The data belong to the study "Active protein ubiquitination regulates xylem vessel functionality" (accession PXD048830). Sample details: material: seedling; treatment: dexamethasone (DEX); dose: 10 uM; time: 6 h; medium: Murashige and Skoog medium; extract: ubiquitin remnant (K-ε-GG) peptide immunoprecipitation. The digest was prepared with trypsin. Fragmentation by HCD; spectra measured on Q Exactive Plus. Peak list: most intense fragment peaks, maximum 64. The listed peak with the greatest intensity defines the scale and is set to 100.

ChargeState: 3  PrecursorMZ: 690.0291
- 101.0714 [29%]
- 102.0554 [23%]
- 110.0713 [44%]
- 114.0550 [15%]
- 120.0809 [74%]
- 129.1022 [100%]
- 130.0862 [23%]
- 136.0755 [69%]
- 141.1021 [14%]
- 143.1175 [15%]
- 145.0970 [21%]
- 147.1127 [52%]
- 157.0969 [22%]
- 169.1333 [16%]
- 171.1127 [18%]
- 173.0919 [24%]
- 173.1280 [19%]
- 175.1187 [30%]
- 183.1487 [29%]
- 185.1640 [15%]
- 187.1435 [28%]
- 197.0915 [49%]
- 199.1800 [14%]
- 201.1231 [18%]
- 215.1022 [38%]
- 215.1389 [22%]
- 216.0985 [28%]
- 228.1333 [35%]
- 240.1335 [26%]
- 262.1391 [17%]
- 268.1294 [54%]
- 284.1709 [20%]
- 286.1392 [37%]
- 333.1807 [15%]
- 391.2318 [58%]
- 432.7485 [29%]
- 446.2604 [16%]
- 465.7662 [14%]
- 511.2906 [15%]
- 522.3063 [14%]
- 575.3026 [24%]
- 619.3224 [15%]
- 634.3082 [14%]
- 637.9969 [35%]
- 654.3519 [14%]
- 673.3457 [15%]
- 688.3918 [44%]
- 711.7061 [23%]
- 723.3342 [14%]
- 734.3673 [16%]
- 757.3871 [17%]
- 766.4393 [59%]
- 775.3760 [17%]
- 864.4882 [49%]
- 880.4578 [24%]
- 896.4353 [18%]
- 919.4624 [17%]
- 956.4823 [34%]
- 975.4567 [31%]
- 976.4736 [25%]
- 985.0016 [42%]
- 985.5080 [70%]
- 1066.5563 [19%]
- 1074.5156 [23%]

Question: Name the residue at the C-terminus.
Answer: That is lysine (K).

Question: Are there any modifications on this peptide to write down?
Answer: Yes, the peptide carries a diglycine remnant of ubiquitin on K11.

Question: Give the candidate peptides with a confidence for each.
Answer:
* VGPENHVYELK(gg)LELADK - almost certain

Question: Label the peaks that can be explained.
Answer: {"imm. E": 102.0554, "imm. H": 110.0713, "a2": 129.1022, "y1-NH3": 130.0862, "imm. Y": 136.0755, "y1": 147.1127, "b2": 157.0969, "y2": 262.1391, "y3": 333.1807, "y4": 446.2604, "y7++": 465.7662, "y8++": 522.3063, "y5": 575.3026, "y15+++": 637.9969, "y6": 688.3918, "y16++": 985.0016, "y16++ M+1": 985.5080}